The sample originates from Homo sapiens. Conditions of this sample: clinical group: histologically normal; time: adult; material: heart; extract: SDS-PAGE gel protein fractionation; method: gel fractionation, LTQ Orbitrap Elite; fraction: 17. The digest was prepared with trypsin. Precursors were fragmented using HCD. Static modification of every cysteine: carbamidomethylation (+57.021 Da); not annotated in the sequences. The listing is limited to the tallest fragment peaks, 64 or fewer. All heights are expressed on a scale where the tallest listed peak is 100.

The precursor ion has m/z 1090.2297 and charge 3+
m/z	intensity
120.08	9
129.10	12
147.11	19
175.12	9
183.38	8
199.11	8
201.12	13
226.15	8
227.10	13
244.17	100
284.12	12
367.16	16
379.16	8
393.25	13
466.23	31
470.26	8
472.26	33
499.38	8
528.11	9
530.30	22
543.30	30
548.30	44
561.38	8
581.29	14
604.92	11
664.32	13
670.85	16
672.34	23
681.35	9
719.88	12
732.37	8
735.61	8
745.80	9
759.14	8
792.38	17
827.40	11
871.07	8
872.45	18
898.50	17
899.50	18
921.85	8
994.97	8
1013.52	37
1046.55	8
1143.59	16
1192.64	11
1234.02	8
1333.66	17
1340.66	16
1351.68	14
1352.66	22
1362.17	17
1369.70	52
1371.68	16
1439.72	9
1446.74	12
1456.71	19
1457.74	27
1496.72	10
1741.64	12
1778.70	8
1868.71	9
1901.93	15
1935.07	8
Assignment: [Acetyl]-KYTLPPGVDPTQVSSSLSPEGTLTVEAPMPK (90%)
Mass error: +2.7 ppm | Matched intensity: 56% | Bonds covered: 12 of 30 | Protein: Heat shock protein beta-1 (HSPB1, P04792) | Species: Homo sapiens | Observed mass: 3267.667 Da
Fragment assignments: 129.10 y1-H2O; 147.11 y1; 199.11 PT internal; 201.12 SL internal; 226.15 y2-H2O; 227.10 PE internal; 244.17 y2; 284.12 PEG internal; 466.23 PPGVD internal; 472.26 y4; 530.30 b4-H2O; 543.30 y5; 548.30 b4; 672.34 y6; 719.88 b13++; 872.45 y8; 898.50 b8; 899.50 b8 iso1; 1013.52 b9; 1143.59 y11; 1351.68 y13-H2O; 1352.66 y13-NH3; 1369.70 y13; 1439.72 y14-NH3